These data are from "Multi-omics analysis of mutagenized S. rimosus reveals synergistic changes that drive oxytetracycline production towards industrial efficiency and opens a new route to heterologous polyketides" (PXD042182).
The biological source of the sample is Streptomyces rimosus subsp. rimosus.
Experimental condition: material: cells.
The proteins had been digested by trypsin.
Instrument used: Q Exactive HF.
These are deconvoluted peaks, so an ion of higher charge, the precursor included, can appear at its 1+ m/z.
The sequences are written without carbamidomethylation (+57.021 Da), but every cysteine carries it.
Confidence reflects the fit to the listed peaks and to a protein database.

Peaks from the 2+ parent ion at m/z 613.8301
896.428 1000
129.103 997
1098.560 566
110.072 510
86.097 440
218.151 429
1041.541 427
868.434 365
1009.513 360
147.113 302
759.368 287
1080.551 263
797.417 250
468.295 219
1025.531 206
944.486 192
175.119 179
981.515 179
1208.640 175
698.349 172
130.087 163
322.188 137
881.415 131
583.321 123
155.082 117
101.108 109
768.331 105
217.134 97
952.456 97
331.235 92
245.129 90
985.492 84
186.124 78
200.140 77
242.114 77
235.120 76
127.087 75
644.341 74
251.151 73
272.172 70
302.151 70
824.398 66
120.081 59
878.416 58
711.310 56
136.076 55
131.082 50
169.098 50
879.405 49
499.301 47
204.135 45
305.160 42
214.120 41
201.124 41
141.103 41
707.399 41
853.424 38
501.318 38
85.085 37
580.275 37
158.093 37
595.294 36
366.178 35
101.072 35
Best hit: KGPFVDDHLAK (99%)
Elemental formula: C56H87N15O16
Precursor mass error: +0.1 ppm
Backbone bonds with an ion: 10 of 10
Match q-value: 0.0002
Interpreted peaks: 86.10 = imm L/I | 101.11 = a1 | 110.07 = imm H | 120.08 = imm F | 127.09 = int. GP-CO | 129.10 = y1-H2O | 130.09 = y1-NH3 | 147.11 = y1 | 155.08 = int. GP | 169.10 = b2-NH3 | 186.12 = b2 | 200.14 = y2-H2O | 201.12 = y2-NH3 | 217.13 = int. PF-CO | 218.15 = y2 | 245.13 = int. PF | 251.15 = int. HL | 302.15 = int. GPF | 322.19 = int. HLA | 331.24 = y3 | 366.18 = int. DHL | 468.30 = y4 | 583.32 = y5 | 644.34 = b6 | 698.35 = y6 | 711.31 = int. PFVDDH | 759.37 = b7 | 797.42 = y7 | 868.43 = a8 | 878.42 = b8-H2O | 879.41 = b8-NH3 | 896.43 = b8 | 944.49 = y8 | 981.52 = a9 | 1009.51 = b9 | 1041.54 = y9 | 1080.55 = b10 | 1098.56 = y10